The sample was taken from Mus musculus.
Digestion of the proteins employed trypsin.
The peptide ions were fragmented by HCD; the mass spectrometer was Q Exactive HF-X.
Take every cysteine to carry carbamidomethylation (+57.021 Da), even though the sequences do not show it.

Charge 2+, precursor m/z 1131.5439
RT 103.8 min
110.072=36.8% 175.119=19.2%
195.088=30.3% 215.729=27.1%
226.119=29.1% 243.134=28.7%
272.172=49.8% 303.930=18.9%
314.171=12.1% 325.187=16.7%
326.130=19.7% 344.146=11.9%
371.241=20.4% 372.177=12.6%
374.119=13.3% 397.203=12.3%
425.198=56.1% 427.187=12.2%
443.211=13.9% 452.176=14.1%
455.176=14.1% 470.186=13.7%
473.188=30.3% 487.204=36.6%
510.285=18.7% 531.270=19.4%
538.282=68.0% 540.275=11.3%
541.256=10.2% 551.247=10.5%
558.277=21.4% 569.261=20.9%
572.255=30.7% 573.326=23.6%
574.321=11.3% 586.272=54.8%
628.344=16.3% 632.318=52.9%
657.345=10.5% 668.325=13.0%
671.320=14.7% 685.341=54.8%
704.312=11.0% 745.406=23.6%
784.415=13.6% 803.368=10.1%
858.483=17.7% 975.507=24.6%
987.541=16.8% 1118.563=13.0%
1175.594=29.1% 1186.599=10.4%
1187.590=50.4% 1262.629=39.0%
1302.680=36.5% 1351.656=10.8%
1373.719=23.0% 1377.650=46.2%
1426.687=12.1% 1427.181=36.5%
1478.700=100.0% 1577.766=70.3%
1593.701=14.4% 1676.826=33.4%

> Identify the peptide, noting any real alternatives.
IEEDVVVTDSGMELLTCVPR [probable]

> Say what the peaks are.
1478.700 [y13+], 1577.766 [y14+], 586.272 [b5+], 685.341 [b6+], 632.318 [y5+], 272.172 [y2+], 1377.650 [y12+], 1262.629 [y11+], 487.204 [b4+], 1676.826 [y15+], 473.188 [internal-EEDV], 1175.594 [y10+], 243.134 [b2+], 745.406 [y6+], 558.277 [a5+], 371.241 [y3+], 531.270 [y4+], 175.119 [y1+], 858.483 [y7+], 443.211 [internal-EDVV], 784.415 [b7+], 374.119 [internal-EED], 1118.563 [y9+], 372.177 [b3+], 314.171 [internal-DVV], 344.146 [internal-EDV], 657.345 [a6+]

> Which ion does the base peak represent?
Ion: y13+. m/z: 1478.700. Corresponds to the last 13 residues (TDSGMELLTCVPR), charge 1+.

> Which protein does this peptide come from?
Xaa-Pro dipeptidase (Pepd, Q11136), residues 451 to 470.

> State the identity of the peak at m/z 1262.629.
The identity of the m/z 1262.629 peak is y11+: the last 11 residues (SGMELLTCVPR), charge 1+.